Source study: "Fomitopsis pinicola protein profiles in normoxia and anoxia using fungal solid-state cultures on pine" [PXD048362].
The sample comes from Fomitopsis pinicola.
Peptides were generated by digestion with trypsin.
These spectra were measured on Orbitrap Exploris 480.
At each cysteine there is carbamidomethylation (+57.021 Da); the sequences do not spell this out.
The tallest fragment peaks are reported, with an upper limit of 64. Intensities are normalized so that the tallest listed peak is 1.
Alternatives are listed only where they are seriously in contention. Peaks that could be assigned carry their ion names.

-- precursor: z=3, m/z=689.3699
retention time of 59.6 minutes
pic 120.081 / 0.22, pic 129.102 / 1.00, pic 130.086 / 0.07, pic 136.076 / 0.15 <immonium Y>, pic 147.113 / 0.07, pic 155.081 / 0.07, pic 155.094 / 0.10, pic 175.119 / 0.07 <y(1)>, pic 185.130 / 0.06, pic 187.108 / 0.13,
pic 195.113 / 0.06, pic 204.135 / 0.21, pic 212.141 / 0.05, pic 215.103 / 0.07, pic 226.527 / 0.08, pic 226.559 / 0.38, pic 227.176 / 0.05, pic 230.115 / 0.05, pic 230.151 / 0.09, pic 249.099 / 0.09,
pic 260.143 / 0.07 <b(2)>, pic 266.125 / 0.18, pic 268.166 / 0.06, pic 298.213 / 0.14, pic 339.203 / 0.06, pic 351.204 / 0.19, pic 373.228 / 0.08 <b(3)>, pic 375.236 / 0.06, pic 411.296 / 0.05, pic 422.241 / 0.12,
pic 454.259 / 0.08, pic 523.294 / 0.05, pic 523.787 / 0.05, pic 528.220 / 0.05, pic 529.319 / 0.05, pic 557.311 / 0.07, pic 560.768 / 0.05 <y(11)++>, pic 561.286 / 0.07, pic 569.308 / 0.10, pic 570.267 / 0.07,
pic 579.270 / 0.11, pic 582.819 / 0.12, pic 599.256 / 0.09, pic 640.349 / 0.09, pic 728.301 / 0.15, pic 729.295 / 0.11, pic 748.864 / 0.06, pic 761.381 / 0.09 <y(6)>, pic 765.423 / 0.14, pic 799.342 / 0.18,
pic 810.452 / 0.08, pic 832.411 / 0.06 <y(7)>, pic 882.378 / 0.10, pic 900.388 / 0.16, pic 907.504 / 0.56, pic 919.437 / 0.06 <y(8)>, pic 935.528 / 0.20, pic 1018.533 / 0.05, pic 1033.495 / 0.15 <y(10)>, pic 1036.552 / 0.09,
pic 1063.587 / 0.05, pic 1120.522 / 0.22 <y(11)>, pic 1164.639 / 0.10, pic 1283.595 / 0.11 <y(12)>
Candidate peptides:
  MKILAILYSGGSAAEEEKR (prob. 0.90)
PTMs: none | Chemical formula: C90H152N24O29S | Error: +0.0 ppm | Matched intensity: 14% | Cleavages seen: 9 of 18 | From protein: Formate dehydrogenase (FOMPIDRAFT_1039841, S8G416) | Neutral mass: 2065.088 Da | Order not shown by the fragments: M1-K2, L4-L7, A14-K18
Probably co-isolated: HQDFAEATKEPGLAFAFGK (3+), giving y(1) 147.11, y(2) 204.14, b(2) 266.13, y(3) 351.20, y(4) 422.24, b(4) 528.22, y(5) 569.31, b(5) 599.26, y(6) 640.35, b(6) 728.30, b(7) 799.34, y(8) 810.45, b(8) 900.39, y(9) 907.50, y(10) 1036.55, y(11) 1164.64